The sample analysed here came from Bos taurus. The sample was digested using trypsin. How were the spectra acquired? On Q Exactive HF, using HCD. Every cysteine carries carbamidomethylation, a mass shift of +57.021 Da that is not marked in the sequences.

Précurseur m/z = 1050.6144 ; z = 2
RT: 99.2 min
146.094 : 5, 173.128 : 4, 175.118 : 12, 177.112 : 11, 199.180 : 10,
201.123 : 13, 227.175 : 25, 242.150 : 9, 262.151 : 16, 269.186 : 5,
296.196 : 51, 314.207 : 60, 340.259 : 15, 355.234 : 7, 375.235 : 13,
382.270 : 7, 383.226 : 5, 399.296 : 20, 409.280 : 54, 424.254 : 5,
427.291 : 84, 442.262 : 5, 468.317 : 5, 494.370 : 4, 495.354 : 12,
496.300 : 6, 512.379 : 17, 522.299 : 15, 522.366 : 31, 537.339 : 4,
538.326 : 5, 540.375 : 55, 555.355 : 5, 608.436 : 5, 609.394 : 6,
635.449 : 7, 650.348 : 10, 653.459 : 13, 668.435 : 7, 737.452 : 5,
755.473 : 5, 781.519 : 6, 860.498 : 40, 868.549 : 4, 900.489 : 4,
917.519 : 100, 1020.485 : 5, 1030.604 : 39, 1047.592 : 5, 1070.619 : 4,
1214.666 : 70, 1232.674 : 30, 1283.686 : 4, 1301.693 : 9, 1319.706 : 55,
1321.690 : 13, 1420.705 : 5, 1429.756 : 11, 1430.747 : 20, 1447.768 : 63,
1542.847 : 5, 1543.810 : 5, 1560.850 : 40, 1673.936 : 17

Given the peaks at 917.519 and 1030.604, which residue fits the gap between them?
Gap of 113.085 observed, consistent with residue mass 113.084 for leucine or isoleucine (L/I).

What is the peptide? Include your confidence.
1) ISLLLIQSW(+15.99)LGPLQFLSR, 0.90

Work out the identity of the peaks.
917.519: y8 | 427.291: b4 | 1214.666: y10-H2O | 1447.768: y12 | 314.207: b3 | 1319.706: y11 | 540.375: b5 | 409.280: b4-H2O | 296.196: b3-H2O | 860.498: y7 | 1560.850: y13 | 1030.604: y9 | 522.366: b5-H2O | 1232.674: y10 | 227.175: internal LL | 399.296: a4 | 1430.747: y12-NH3 | 512.379: a5 | 1673.936: y14 | 262.151: y2 | 340.259: internal LLL | 522.299: y4 | 653.459: b6 | 375.235: y3 | 201.123: b2 | 175.118: y1 | 1429.756: y12-H2O | 199.180: internal LL-CO | 242.150: internal IQ | 1301.693: y11-H2O | 635.449: b6-H2O | 355.234: internal LIQ | 781.519: b7 | 1542.847: y13-H2O | 442.262: internal LIQS | 468.317: internal LLIQ | 868.549: b8 | 900.489: y8-NH3 | 173.128: a2 | 1070.619: b9

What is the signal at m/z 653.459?
mz=653.459; ion=b6; description=the first 6 residues (ISLLLI), charge 1+

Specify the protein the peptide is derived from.
Somatotropin (GH1, P01246), residues 104 to 121; number of other genes with the same peptide: 7.

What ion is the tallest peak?
m/z 917.519 is due to y8, that is, the last 8 residues (GPLQFLSR), charge 1+.

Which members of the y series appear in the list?
y1, y2, y3, y4, y7, y8, y9, y10, y11, y12, y13 and y14.